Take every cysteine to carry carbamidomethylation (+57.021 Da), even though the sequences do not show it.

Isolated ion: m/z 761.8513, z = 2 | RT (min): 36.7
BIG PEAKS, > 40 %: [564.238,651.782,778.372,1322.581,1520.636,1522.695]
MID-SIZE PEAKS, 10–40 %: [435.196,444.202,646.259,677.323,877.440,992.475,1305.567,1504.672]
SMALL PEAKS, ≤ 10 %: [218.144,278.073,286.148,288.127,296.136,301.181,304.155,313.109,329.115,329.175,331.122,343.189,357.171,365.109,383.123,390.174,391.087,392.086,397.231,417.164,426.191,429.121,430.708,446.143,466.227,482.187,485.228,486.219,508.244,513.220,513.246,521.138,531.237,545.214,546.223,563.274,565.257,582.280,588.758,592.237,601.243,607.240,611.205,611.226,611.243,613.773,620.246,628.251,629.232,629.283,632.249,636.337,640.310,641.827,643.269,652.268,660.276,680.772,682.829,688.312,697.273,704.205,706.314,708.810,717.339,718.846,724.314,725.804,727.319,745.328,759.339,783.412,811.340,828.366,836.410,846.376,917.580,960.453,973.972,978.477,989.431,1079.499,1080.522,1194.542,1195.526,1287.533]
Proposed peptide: SLQDSDVTIEMER (0.99)
Chemical formula: C61H103N17O26S; Matched intensity: 55%; Neutral mass: 1521.688 Da; Termini: one end was not made by the enzyme; Order not fixed by the main ion series: S1-L2, E12-R13
Fragment assignments: 1322.58: y11+ | 778.37: y6+ | 1522.70: precursor+ | 564.24: y4+ | 992.48: y8+ | 646.26: b6+ | 877.44: y7+ | 677.32: y5+ | 435.20: y3+ | 1305.57: y11-NH3+ | 444.20: b4+ | 1079.50: y9+ | 329.18: b3+ | 745.33: b7+ | 1194.54: y10+ | 531.24: b5+ | 727.32: b7-H2O+ | 426.19: b4-H2O+ | 628.25: b6-H2O+ | 846.38: b8+ | 717.34: a7+ | 629.23: b6-NH3+ | 304.16: y2+ | 513.22: b5-H2O+ | 828.37: b8-H2O+ | 313.11: QDS-H2O internal | 430.71: y7-NH3++ | 331.12: QDS internal | 286.15: y2-H2O+ | 357.17: LQD internal | 588.76: y10-H2O++ | 546.22: y4-H2O+ | 301.18: a3+

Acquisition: The digesting enzyme was trypsin.